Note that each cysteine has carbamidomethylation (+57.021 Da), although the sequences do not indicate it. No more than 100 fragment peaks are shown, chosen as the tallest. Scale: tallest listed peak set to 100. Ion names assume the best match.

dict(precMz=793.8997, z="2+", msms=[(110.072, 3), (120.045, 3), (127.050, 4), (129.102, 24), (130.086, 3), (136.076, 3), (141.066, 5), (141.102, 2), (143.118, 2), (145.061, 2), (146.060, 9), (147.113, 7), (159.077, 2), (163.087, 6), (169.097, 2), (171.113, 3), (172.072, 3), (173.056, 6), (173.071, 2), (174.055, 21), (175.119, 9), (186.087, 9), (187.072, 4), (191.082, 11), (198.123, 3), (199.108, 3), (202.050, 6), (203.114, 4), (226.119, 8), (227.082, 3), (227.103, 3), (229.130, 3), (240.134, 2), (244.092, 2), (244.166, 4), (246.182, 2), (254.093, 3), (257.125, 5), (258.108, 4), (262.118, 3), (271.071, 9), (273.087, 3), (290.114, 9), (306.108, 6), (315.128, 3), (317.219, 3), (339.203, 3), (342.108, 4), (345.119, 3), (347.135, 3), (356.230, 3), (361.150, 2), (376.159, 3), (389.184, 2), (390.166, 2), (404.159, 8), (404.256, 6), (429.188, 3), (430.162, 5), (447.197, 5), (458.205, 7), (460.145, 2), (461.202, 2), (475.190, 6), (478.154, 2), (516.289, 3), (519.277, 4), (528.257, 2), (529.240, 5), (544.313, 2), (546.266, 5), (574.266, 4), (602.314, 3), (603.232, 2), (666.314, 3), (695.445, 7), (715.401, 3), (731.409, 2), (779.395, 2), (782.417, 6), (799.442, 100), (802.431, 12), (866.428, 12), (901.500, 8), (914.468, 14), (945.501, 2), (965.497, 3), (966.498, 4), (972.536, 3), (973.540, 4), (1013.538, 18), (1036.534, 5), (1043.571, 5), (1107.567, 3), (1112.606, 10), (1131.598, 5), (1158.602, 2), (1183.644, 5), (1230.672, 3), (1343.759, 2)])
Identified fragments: 175.119 is y1 +R, 516.289 is y4 +NNL, 799.442 is y7 +PSV, 914.468 is y8 +D, 1013.538 is y9 +V, 1112.606 is y10 +V, 1183.644 is y11 +A, 186.087 is b3 +GGA, 404.159 is b4 +W[Dioxidation], 475.190 is b5 +A, 574.266 is b6 +V, 782.417 is y7-NH3, 376.159 is a4, 447.197 is a5, 546.266 is a6, 347.135 is int. GAW[Dioxidation], 361.150 is int. AW[Dioxidation]A, 389.184 is int. W[Dioxidation]AV
Best candidate: GGAW[Dioxidation]AVVDPSVNNLR
Chance of being right: 90%
Chemical formula: C68H107N21O23
Theoretical neutral mass: 1585.7849 Da
Share of listed intensity explained: 37%
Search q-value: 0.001
From protein: Acetyl-CoA carboxylase isoform X1 (LOC118280471, A0A9R0E1S2)
Position in protein: 2110-2124
Precursor neutral mass: 1585.785 Da

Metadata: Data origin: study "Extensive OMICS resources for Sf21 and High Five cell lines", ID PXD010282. Species listed for the study: Spodoptera frugiperda and Trichoplusia ni. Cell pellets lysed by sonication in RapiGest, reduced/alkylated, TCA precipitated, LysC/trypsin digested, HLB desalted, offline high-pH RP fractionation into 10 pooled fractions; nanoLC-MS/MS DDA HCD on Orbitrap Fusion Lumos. The sample: strain: Sf21; material: cells; extract: tryptic peptides, high pH reversed-phase prefractionated; method: MaxQuant Andromeda peak list, HCD FTMS. Protease for the digest: trypsin. Where isotope peaks gave a fragment's charge, it was converted to its singly charged m/z.